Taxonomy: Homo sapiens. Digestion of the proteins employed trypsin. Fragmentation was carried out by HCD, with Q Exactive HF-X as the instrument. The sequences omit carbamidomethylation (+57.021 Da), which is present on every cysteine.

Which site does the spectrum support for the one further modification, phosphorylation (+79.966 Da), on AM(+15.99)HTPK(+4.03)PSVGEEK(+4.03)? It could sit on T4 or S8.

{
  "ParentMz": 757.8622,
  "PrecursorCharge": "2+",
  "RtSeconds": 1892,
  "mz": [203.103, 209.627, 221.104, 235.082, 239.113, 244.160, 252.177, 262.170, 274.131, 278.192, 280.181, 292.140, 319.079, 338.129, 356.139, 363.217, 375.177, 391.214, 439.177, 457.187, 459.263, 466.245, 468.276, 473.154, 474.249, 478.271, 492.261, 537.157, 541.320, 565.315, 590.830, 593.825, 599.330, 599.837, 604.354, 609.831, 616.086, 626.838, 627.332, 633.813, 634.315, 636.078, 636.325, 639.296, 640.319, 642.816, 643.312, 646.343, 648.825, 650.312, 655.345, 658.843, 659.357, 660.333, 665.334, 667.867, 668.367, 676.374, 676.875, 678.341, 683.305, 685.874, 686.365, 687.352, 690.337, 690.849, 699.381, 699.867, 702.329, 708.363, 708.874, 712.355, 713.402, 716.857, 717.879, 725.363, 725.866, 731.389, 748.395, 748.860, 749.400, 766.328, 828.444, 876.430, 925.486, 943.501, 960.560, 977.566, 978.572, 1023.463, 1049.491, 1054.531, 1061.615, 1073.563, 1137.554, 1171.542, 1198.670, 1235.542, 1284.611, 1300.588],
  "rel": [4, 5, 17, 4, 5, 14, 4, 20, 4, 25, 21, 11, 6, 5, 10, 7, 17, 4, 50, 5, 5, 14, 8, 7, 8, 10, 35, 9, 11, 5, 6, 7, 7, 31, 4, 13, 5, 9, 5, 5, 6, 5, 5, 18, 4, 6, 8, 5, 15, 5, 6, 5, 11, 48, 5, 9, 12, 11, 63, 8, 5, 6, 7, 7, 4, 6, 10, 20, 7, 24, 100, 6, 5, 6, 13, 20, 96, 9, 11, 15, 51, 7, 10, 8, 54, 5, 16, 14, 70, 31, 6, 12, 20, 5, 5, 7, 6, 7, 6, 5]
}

The assignment to T4 agrees with b4 at 537.157, y7 at 749.400 and y9 at 978.572, while the assignment to S8 does not. T4 carries the modification: AM(+15.99)HT(+79.97)PK(+4.03)PSVGEEK(+4.03).

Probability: 0.99
Peak assignments:
262.17  y2-H2O
280.18  y2
292.14  b3-CH4SO
338.13  b3-H2O
356.14  b3
391.21  y3-H2O
439.18  b4-H3PO4
466.25  y4
473.15  b4-CH4SO
537.16  b4
565.32  y5
599.84  y11-H3PO4++
633.81  b12-H3PO4++
634.32  b12-H3PO4++ iso1
640.32  y11-NH3++
648.83  y11++
702.33  b6-CH4SO
708.87  parent-H3PO4++
725.87  parent-CH4SO++
731.39  y7-H2O
748.86  parent-H2O++
749.40  y7
766.33  b6
960.56  y9-H2O
978.57  y9
1049.49  b9
1061.62  y10-H3PO4
1137.55  b11-H3PO4
1171.54  b11-CH4SO
1198.67  y11-H3PO4
1235.54  b11
1300.59  b12-CH4SO